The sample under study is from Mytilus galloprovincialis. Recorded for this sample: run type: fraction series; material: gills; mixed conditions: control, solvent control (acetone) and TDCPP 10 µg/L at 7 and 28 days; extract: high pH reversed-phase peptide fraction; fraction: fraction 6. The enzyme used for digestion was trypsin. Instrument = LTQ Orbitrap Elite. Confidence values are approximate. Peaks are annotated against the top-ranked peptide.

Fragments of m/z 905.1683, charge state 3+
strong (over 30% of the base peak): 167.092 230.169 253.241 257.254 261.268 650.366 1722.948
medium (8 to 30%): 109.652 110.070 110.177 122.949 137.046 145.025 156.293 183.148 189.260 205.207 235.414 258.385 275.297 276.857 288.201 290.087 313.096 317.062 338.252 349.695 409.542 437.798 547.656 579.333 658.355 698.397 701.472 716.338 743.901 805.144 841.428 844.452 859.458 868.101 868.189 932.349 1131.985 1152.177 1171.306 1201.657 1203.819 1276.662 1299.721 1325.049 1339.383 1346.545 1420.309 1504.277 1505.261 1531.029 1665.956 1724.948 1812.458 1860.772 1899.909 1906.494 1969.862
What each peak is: 288.201 -> y2 +IR; 859.458 -> y8; 1299.721 -> y12; 1722.948 -> y16; 579.333 -> b3 +(tmt)-SVY; 650.366 -> b4 +A; 844.452 -> b5 +H(cam); 1201.657 -> b8 +FPI; 658.355 -> b9²⁺ +N; 110.070 -> immonium H; 230.169 -> tag ion
Best candidate: (tmt)-SVYAH(cam)FPINVVLLDNGTAVEIR
Conf.: weak
Neutral mass: 2712.483 Da